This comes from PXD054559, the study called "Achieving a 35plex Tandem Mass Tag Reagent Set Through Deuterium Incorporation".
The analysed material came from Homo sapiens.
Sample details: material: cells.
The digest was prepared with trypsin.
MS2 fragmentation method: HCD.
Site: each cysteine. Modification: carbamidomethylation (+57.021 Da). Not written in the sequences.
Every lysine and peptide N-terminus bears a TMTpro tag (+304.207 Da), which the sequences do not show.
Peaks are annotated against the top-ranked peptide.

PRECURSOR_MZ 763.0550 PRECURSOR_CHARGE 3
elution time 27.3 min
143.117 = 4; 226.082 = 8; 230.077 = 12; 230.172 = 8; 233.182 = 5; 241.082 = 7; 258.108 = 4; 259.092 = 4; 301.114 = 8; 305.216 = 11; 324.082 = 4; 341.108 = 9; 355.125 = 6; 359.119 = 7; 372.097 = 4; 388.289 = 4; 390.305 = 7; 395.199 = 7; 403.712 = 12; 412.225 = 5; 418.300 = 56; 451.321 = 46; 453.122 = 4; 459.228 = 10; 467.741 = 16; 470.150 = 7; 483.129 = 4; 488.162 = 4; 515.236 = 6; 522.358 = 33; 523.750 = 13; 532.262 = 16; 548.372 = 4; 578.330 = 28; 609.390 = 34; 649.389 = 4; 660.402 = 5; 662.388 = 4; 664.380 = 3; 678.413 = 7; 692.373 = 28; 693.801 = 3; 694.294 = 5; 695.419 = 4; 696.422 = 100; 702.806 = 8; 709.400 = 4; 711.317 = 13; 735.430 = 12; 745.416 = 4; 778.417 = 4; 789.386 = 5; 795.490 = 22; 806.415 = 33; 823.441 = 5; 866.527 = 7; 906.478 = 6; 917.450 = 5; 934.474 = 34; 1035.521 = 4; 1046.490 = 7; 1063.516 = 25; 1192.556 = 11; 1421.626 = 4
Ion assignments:
230.08 internal ND
241.08 internal EE-H2O
258.11 internal QE
259.09 internal EE
301.11 internal NDA
305.22 intact tag
341.11 internal END-H2O
359.12 internal END
390.31 a1+
418.30 b1+
451.32 y1+
488.16 internal EEND
522.36 y2+
578.33 b2+
609.39 y3+
664.38 a3+
678.41 y4-H2O+
692.37 b3+
696.42 y4+
778.42 a4+
789.39 b4-NH3+
795.49 y5+
806.42 b4+
866.53 y6+
906.48 a5+
917.45 b5-NH3+
934.47 b5+
1035.52 a6+
1046.49 b6-NH3+
1063.52 b6+
1192.56 b7+
1421.63 b9+
Matches:
1. LCNNQEENDAVSSAK, 99%
Modified residues: only the fixed ones
Formula: C81[13C]14H157N23[15N]4O35S
Monoisotopic mass: 2286.1407 Da
Backbone bonds with an ion: 13 of 14
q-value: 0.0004
Protein: UPF0489 protein C5orf22 (C5orf22, Q49AR2)
Species: Homo sapiens
Measured neutral mass: 2286.143 Da